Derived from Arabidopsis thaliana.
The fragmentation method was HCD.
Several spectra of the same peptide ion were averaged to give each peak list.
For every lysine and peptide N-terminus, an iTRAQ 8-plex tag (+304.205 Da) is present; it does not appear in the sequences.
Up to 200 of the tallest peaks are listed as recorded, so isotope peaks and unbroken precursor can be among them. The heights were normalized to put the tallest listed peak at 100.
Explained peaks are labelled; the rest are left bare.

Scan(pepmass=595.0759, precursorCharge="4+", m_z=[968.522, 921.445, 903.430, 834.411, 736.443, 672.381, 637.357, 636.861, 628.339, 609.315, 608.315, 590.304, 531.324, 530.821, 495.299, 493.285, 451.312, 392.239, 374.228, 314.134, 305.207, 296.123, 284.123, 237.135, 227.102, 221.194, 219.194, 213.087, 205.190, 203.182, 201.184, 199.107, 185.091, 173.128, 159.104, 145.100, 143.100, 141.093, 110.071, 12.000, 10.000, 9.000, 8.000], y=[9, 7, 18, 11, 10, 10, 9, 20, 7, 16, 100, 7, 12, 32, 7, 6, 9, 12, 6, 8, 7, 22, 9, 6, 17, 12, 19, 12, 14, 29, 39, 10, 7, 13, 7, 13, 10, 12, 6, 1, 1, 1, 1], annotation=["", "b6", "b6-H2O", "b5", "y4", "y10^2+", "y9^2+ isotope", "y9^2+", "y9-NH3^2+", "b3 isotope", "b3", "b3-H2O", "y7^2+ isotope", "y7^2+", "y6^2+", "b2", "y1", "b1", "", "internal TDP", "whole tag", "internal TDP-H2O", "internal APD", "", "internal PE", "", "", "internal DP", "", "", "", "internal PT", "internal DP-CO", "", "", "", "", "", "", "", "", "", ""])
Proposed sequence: STDPESIAPDAPRPTSK
Assignment confidence: 99%
Backbone bonds with an ion: 11 of 16; Species: Arabidopsis thaliana; Order not shown by the fragments: P4-E5, P9-D10, P12-R13, P14-S16